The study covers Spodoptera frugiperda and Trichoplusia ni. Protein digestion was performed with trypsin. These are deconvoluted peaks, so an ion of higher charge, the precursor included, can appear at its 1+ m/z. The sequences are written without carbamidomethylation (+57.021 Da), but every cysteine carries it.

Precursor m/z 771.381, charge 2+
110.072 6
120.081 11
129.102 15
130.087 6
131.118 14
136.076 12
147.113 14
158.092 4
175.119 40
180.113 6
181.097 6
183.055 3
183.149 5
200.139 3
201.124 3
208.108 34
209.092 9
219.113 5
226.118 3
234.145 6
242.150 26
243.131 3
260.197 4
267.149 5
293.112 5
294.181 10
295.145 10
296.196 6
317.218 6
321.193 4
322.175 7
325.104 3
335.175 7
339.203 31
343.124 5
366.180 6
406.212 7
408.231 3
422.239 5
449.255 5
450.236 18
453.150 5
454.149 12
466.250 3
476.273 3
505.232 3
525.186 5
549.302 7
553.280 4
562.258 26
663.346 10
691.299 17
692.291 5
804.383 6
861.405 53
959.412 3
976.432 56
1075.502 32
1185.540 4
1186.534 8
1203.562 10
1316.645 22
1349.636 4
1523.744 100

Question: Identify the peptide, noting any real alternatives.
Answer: QPLQVN(deam)GIEGGGTDR 99%

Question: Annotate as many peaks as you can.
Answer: 158.092 y1-17; 175.119 y1; 208.108 b2-18; 209.092 b2-17; 226.118 b2; 242.150 internal LQ; 243.131 internal IE; 321.193 b3-18; 322.175 b3-17; 339.203 b3; 449.255 b4-18; 450.236 b4-17; 505.232 y5; 549.302 b5-17; 562.258 y6; 663.346 b6-18; 691.299 y7; 804.383 y8; 861.405 y9; 959.412 y10-17; 976.432 y10; 1075.502 y11; 1185.540 y12-18; 1186.534 y12-17; 1203.562 y12; 1316.645 y13; 1349.636 b14-18

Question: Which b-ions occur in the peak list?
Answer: b2 and b3.